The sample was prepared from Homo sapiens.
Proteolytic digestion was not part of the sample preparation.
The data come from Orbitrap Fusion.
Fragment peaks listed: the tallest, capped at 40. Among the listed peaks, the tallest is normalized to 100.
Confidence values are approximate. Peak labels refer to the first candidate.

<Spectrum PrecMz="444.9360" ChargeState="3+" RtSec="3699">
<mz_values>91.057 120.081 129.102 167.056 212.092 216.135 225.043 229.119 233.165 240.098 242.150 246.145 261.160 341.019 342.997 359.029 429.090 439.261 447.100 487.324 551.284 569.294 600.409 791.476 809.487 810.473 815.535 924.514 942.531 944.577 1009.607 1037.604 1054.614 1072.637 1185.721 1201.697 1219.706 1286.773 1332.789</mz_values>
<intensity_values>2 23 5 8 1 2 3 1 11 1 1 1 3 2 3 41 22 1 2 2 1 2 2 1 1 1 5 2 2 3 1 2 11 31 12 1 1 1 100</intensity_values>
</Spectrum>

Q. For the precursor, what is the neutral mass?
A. 1331.786 Da, which is the difference m/z − 1.00728 multiplied by 3.

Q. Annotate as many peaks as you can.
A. y2 +NL = 246.15, y4 +KI = 487.32, y5 +L = 600.41, y7 +SK = 815.54, y8 +E = 944.58, y9 +Q = 1072.64, y10 +I = 1185.72, b2 +FI = 261.16, b10 = 1201.70, y2-NH3 = 229.12, a2 = 233.17, precursor-NH3^3+ = 439.26, precursor = 1332.79, immonium F = 120.08

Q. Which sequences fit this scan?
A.
1. FIQESKLKINL: 99%

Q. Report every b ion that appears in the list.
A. b2 and b10.